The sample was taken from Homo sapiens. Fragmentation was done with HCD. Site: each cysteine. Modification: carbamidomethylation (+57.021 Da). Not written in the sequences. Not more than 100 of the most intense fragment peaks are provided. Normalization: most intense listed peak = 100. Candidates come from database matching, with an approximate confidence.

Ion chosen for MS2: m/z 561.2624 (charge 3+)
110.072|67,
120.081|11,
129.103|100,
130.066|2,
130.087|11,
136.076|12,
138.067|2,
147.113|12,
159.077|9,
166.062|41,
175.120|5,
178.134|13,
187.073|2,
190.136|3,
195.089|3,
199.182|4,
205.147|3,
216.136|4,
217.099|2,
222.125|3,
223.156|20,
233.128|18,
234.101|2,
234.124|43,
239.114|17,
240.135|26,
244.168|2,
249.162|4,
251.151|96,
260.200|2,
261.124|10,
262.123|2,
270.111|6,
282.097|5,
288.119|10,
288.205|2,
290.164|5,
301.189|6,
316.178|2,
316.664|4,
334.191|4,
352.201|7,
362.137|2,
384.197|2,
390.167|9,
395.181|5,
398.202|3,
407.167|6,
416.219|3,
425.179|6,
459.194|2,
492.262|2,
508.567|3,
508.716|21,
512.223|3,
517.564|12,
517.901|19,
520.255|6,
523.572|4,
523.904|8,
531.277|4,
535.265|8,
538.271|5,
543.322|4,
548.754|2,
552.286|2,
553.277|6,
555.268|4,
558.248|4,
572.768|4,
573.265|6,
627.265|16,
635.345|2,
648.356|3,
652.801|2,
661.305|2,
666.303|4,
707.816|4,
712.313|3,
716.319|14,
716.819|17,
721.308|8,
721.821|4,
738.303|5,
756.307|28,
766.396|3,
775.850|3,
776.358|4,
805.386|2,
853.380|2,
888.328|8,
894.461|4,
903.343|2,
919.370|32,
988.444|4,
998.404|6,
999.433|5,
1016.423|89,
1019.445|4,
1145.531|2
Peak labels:
627.265  y6
756.307  y7 +E
919.370  y8 +Y
1016.423  y9 +P
572.768  y10++ +K
716.319  y13++ +TGE
523.572  y14+++ +H
251.151  b2 +IH
352.201  b3 +T
538.271  b5 +GE
187.073  y2-NH3
738.303  y7-H2O
998.404  y9-H2O
707.816  y13-NH3++
775.850  y14-H2O++
334.191  b3-H2O
520.255  b5-H2O
648.356  b6-H2O
223.156  a2
555.268  precursor-H2O+++
159.077  internal-TG
233.128  internal-PY-CO
239.114  internal-HT
261.124  internal-PY
288.119  internal-TGE
425.179  internal-HTGE
110.072  H immonium
136.076  Y immonium
573.265  y10++ M+1
716.819  y13++ M+1
776.358  y14-H2O++ M+1
Rank 1: IHTGEKPYEN[Deamidated]PNPNA (confidence 0.50); else IHTGEKPYENPN[Deamidated]PNA (confidence 0.15); else IHTGEKPYENPNPN[Deamidated]A (confidence 0.15); else other (confidence 0.20)
Protein's organism: Homo sapiens | Precursor neutral mass: 1680.765 Da